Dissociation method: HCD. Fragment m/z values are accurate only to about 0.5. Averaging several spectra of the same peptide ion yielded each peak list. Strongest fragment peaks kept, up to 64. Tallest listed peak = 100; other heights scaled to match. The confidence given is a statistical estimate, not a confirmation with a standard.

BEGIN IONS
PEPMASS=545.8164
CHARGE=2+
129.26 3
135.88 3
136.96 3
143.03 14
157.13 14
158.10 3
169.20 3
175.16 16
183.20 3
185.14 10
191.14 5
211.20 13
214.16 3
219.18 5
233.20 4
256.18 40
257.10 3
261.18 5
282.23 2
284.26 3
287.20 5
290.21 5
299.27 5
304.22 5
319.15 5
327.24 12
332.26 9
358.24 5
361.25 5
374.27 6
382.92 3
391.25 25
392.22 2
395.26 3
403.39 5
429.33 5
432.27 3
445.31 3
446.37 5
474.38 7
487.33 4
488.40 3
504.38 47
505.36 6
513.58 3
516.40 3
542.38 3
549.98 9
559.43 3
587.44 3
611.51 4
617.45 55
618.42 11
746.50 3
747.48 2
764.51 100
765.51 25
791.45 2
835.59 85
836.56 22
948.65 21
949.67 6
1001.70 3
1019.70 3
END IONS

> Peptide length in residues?
Peptide length = 10 residues.

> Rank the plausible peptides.
AALAFLLSER
Assignment confidence: confident, 99%

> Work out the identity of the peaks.
764.51 (y6) | 835.59 (y7) | 617.45 (y5) | 504.38 (y4) | 256.18 (b3) | 765.51 (y6 isotope) | 391.25 (y3) | 836.56 (y7 isotope) | 948.65 (y8) | 175.16 (y1) | 143.03 (b2) | 157.13 (y1-H2O) | 327.24 (b4) | 618.42 (y5 isotope) | 474.38 (b5) | 505.36 (y4 isotope) | 949.67 (y8 isotope) | 299.27 (a4) | 304.22 (y2) | 287.20 (y2-NH3) | 446.37 (a5) | 487.33 (y4-NH3) | 1001.70 (y9-H2O) | 746.50 (y6-H2O) | 1019.70 (y9) | 382.92 (y6 2+) | 559.43 (a6) | 587.44 (b6) | 392.22 (y3 isotope)